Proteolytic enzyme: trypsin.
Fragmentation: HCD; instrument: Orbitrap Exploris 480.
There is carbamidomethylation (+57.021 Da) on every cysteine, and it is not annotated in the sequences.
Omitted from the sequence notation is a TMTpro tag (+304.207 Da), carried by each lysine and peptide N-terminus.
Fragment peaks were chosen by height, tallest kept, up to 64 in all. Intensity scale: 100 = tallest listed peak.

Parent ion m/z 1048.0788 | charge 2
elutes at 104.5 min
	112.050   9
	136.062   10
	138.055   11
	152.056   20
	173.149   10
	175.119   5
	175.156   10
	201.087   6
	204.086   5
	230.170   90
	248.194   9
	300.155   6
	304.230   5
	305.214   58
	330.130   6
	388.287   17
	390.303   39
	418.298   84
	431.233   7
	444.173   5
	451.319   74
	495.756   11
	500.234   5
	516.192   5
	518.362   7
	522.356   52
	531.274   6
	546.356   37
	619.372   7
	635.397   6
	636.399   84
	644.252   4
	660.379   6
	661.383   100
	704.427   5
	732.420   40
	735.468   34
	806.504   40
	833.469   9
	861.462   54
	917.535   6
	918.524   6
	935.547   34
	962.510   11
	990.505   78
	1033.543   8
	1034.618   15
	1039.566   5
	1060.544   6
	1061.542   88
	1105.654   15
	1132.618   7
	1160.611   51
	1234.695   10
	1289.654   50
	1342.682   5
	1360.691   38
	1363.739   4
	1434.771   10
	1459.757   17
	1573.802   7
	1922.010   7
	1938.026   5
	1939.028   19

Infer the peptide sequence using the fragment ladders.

Neutral mass 2094.143 Da (precursor m/z 1048.0788, 2+).

Start at 19.018 (water plus a proton) and follow the y series from the C-terminus:
y1 451.319: +432.301 = K(+304.21)
y2 522.356: +71.037 = A
y3 636.399: +114.043 = N
y4 735.468: +99.069 = V
y5 806.504: +71.036 = A
y6 935.547: +129.043 = E
y7 1034.618: +99.071 = V
y8 1105.654: +71.036 = A
y9 1234.695: +129.041 = E
y10 1363.739: +129.044 = E
y11 1434.771: +71.032 = A
Subtract the last y ion from the whole peptide (MH+): 660.38 = a gap, not read here

Stepping through the b ions from the N-terminus, beginning from a proton (1.007):
b1 418.298: +417.291 = L/I with the terminal +304.21
b2 546.356: +128.058 = Q
b3 661.383: +115.027 = D
b4 732.420: +71.037 = A
b5 861.462: +129.042 = E
b6 990.505: +129.043 = E
b7 1061.542: +71.037 = A
b8 1160.611: +99.069 = V
b9 1289.654: +129.043 = E
b10 1360.691: +71.037 = A
b11 1459.757: +99.066 = V
b12 1573.802: +114.045 = N
Going from the last b ion to the whole peptide (MH+ minus water): 503.34 = a gap that could be A + K(+304.21)

The matching peptide is LQDAEEAVEAVNAK; 2094.145 Da is its calculated mass. The steps do not tell L from I, so the letters chosen there are not shown by the ladders.

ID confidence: confident, 99%
Peak identities: 451.319 y1 | 522.356 y2 | 636.399 y3 | 735.468 y4 | 806.504 y5 | 935.547 y6 | 1034.618 y7 | 1105.654 y8 | 1234.695 y9 | 1363.739 y10 | 1434.771 y11 | 418.298 b1 | 546.356 b2 | 661.383 b3 | 732.420 b4 | 861.462 b5 | 990.505 b6 | 1061.542 b7 | 1160.611 b8 | 1289.654 b9 | 1360.691 b10 | 1459.757 b11 | 1573.802 b12 | 619.372 y3-NH3 | 917.535 y6-H2O | 918.524 y6-NH3 | 1342.682 b10-H2O | 390.303 a1 | 518.362 a2 | 704.427 a4 | 833.469 a5 | 962.510 a6 | 1033.543 a7 | 1132.618 a8 | 1039.566 p-NH3(2+) | 201.087 internal-AE | 300.155 internal-EAV | 330.130 internal-AEE | 444.173 internal-QDAE | 305.214 whole tag